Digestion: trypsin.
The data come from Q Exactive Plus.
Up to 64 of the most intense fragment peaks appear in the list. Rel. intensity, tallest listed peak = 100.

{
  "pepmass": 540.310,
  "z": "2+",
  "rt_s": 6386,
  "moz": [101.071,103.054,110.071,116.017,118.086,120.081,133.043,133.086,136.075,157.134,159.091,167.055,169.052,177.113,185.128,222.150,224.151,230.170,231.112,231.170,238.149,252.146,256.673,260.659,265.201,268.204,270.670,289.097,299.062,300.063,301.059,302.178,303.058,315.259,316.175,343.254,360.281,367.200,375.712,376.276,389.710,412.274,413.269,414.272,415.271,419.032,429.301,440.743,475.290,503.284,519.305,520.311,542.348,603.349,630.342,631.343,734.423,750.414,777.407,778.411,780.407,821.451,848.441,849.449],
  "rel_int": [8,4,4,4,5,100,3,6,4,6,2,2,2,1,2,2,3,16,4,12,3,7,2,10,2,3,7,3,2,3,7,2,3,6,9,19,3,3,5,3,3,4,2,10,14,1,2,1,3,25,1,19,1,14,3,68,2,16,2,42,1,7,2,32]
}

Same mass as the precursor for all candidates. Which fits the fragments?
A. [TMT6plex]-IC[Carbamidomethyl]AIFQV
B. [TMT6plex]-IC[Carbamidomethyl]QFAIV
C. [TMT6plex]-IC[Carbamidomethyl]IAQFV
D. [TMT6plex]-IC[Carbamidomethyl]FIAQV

Answer: B
Matching the b and y ions to the spectrum gives 3 for A, 7 for B, 3 for C and 3 for D.

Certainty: near certain
Ions assigned: y1 = 118.086, y2 = 231.170, b1 = 343.254, b2 = 503.284, b3 = 631.343, b4 = 778.411, b5 = 849.449, a1 = 315.259, a2 = 475.290, a3 = 603.349, a4 = 750.414, a5 = 821.451, AI-CO internal = 157.134, AI internal = 185.128, C[Carbamidomethyl]Q internal = 289.097, Q immonium = 101.071, F immonium = 120.081, C(cam) immonium = 133.043, cleaved tag = 230.170